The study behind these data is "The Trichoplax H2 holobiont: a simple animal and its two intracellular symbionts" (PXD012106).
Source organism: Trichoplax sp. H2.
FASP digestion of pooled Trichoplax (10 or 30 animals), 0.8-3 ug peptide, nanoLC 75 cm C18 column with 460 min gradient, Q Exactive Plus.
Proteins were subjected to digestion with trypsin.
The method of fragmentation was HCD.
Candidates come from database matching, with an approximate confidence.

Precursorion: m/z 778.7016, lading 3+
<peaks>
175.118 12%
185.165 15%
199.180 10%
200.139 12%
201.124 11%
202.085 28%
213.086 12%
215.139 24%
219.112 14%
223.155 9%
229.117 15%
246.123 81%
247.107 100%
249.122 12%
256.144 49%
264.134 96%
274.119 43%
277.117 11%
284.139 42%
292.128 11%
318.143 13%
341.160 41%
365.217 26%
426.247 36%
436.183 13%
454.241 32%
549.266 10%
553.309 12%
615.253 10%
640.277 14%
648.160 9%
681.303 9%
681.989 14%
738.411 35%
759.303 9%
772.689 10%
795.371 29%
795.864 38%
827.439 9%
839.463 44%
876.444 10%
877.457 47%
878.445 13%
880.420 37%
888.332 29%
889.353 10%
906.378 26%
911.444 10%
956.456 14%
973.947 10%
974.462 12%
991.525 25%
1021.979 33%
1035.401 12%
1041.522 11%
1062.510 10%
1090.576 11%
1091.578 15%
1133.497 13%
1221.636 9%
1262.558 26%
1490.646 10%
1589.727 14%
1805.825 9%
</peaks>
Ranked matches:
1. QYPWGIVEVENLEHC[Carbamidomethyl]DFAK 99%
Precursor mass error: +1.8 ppm
Intensity explained: 38%
Protein: Septin (TRIADDRAFT_50746, B3S5G8)
Stretches of unproven order: Q1-Y2, P3-W4, G5-I6, N11-L12, E13-H14, C15-D16, F17-K19
Ion assignments: 200.139 y2-H2O; 201.124 y2-NH3; 264.134 a2; 274.119 b2-H2O; 292.128 b2; 341.160 int PWG; 365.217 y3; 454.241 int PWGI; 553.309 int PWGIV; 615.253 b5-NH3; 640.277 y5; 681.303 y11 2+; 772.689 precursor-H2O 3+; 795.371 y13 2+; 880.420 y15 2+; 889.353 y7-NH3; 906.378 y7; 956.456 b8-NH3; 1021.979 y17 2+; 1133.497 y9; 1262.558 y10; 1490.646 y12; 1589.727 y13
Probable co-eluting peptide: STFETLVDIIC[Carbamidomethyl]EK/2 at m/z 777.89, with 436.183 y3; 549.266 y4; 876.444 y7; 1090.576 y9